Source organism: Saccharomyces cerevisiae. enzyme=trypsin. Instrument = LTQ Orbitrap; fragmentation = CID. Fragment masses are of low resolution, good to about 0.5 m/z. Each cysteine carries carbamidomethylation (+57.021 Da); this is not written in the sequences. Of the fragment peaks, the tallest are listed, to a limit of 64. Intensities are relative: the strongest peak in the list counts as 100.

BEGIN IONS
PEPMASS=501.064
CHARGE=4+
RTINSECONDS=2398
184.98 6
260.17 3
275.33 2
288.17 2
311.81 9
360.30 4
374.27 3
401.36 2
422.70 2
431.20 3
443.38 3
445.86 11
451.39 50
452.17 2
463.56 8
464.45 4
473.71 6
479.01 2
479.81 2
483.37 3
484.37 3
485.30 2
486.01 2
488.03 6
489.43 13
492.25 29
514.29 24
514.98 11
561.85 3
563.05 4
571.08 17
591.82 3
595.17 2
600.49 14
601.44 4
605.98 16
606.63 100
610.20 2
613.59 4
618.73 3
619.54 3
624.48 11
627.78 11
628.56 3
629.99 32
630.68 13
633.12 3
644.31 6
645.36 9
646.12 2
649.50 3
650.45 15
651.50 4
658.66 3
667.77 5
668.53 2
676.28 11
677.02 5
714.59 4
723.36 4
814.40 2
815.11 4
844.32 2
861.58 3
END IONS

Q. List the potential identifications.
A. LAGK[+4.0251]YIPNLTAK[+4.0251]PFQVTK[+4.0251]
ID confidence: firm, 99%

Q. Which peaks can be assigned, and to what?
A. {"b2": 184.98, "y12^3+": 451.39, "y9^2+": 514.29, "y10^2+": 571.08, "y16^3+": 606.63, "y11^2+": 627.78, "y17^3+": 629.99, "b6": 650.45, "b6 M+1": 651.50, "y12^2+": 676.28, "y6": 723.36, "b8": 861.58}

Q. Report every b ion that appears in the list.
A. b2, b6 and b8.

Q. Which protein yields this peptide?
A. Fatty acid synthase subunit beta (FAS1, P07149), residues 2006 to 2023.

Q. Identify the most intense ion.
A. That peak, m/z 606.63, is y16^3+: the last 16 residues (GKYIPNLTAKPFQVTK), charge 3+.

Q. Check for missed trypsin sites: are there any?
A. None were missed.